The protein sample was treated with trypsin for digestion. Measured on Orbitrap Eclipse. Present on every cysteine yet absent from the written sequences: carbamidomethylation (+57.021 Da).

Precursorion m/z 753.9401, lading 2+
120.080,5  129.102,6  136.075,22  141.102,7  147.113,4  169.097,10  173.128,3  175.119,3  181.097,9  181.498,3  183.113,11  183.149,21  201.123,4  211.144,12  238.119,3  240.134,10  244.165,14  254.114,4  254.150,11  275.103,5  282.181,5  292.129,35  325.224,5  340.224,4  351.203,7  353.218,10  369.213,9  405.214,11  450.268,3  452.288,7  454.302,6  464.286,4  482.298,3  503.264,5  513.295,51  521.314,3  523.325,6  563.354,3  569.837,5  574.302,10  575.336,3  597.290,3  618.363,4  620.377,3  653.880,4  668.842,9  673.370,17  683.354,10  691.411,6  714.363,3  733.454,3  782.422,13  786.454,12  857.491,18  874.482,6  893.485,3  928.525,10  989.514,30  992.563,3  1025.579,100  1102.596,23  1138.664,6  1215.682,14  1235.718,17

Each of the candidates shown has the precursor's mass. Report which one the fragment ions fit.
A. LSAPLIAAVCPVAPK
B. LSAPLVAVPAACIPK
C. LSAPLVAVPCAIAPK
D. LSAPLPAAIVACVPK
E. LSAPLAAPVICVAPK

Option D. Per candidate, the matched b and y ions number 12 for A, 12 for B, 12 for C, 18 for D and 14 for E.

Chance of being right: 0.99
What each peak is: y1 = 147.113, y2 = 244.165, y4 = 503.264, y5 = 574.302, y6 = 673.370, y7 = 786.454, y8 = 857.491, y9 = 928.525, y10 = 1025.579, y10^2+ = 513.295, y11 = 1138.664, y11^2+ = 569.837, y12 = 1235.718, y12^2+ = 618.363, y13^2+ = 653.880, b2 = 201.123, b4 = 369.213, b5 = 482.298, y1-H2O = 129.102, y3-H2O = 325.224, b2-H2O = 183.113, b3-H2O = 254.150, b4-H2O = 351.203, b5-H2O = 464.286, a2 = 173.128, a5 = 454.302, int AP-CO = 141.102, int AP = 169.097, int PL-CO = 183.149, int PL = 211.144, int PAA = 240.134, int APL = 282.181, int LPAA = 353.218, int PLPAA = 450.268, int PAAIV = 452.288, int PAAIVA = 523.325, int PLPAAI = 563.354